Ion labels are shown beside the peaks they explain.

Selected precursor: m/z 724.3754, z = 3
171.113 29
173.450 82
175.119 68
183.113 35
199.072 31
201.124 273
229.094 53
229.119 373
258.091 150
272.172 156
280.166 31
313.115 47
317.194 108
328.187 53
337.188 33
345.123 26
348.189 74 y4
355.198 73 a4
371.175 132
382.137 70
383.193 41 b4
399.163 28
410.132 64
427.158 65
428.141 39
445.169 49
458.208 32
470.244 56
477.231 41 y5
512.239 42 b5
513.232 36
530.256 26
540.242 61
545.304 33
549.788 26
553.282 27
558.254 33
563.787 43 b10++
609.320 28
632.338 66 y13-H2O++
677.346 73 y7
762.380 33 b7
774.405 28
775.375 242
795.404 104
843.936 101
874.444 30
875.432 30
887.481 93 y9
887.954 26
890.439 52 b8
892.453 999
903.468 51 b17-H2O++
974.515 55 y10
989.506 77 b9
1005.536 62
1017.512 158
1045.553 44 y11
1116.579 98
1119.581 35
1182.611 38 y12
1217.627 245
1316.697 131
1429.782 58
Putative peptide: [-17.0265]-QGTLEIHQVHASPITVESGGK, 0.90
Formula: C94H151N27O32
Theoretical neutral mass: 2170.1018 Da
Precursor error: +1.2 ppm
Bond coverage: 11 of 20
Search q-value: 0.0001
Protein match: Peptidase S8/S53 domain-containing protein (HMPREF0397_0469, D5RB84)
Residues: 559-579
Taxon: Fusobacterium nucleatum
Measured neutral mass: 2170.104 Da
Order not shown by the fragments: Q1-L4, I6-H7, P13-I14, T15-V16, S18-K21
Another precursor seems to contribute: ESNNLPYSLDAAR (2+, m/z 725.35): y1 175.119, y3 317.194, b4 445.169, y5 545.304, b5 558.254, y7 795.404, y8 892.453, y9 1005.536, y10 1119.581

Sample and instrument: Sample organism: Fusobacterium nucleatum subsp. nucleatum ATCC 23726. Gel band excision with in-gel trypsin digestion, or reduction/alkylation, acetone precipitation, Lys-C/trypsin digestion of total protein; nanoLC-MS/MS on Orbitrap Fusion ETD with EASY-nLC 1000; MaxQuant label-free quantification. The sample: strain: ATCC 23726; material: cells; genome: NZ_CP028109.1. Proteolysis was carried out with trypsin. These are HCD spectra acquired on Orbitrap Fusion.